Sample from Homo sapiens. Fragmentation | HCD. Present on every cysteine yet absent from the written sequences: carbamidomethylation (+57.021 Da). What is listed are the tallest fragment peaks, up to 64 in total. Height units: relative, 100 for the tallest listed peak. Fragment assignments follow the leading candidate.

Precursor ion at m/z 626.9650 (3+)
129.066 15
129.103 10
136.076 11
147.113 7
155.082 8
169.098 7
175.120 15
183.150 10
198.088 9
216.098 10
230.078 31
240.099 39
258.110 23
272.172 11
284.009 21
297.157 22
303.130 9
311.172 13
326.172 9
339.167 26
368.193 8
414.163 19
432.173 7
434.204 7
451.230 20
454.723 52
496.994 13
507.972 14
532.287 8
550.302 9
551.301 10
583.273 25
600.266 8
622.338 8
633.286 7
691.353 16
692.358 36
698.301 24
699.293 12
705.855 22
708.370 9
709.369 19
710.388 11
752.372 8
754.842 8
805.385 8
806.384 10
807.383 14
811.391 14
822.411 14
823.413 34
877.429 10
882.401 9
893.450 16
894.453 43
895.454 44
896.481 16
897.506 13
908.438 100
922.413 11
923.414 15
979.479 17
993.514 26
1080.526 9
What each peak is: 129.103 (y1-H2O), 136.076 (imm. Y), 147.113 (y1), 297.157 (internal QPA), 303.130 (internal SSQ), 326.172 (internal PLD), 368.193 (internal PAQA), 414.163 (b4-H2O), 432.173 (b4), 454.723 (y8^2), 583.273 (y5), 600.266 (b6), 633.286 (internal PLDSGY), 698.301 (y6), 811.391 (y7), 882.401 (b9-H2O), 908.438 (y8), 979.479 (y9), 1080.526 (y10)
Best candidate: ESSQPAQATAPLDSGYEK
Reliability: secure, 99%
Other candidates: nothing close
Calculated monoisotopic mass: 1877.8643 Da | Intensity explained: 33% | Backbone bonds with an ion: 9 of 17 | Species: Homo sapiens | Measured neutral mass: 1877.873 Da